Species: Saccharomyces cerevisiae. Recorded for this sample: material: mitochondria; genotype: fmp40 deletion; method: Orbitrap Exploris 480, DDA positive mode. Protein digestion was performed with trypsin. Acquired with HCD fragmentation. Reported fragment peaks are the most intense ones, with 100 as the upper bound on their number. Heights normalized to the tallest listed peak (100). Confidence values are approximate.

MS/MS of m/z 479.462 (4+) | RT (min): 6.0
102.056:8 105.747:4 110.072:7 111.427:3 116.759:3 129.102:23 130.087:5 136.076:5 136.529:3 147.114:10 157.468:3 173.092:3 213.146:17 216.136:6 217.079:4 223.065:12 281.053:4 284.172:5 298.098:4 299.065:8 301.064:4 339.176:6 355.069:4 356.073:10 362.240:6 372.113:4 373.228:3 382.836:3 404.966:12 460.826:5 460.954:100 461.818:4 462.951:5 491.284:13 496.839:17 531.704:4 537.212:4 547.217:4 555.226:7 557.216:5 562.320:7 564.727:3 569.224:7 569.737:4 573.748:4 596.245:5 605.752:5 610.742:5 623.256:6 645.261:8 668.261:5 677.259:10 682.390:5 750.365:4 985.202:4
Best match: M(ox)GHSGAIVEGSGTDAESKK with a calcium ion in place of two protons (+37.947 Da); the site is not settled
P(correct): 40%
Alternatives: none
Observed mass: 1913.819 Da
Ion assignments: 102.056 = E immonium | 110.072 = H immonium | 129.102 = y1-H2O+ | 130.087 = y1-NH3+ | 147.114 = y1+ | 339.176 = y6++ | 362.240 = y3+ | 491.284 = y4+ | 531.704 = b11-H2O++ | 557.216 = b6+ | 562.320 = y5+ | 564.727 = y11-H2O++ | 569.224 = b12++ | 610.742 = b13-H2O++ | 668.261 = b14-H2O++ | 677.259 = b14++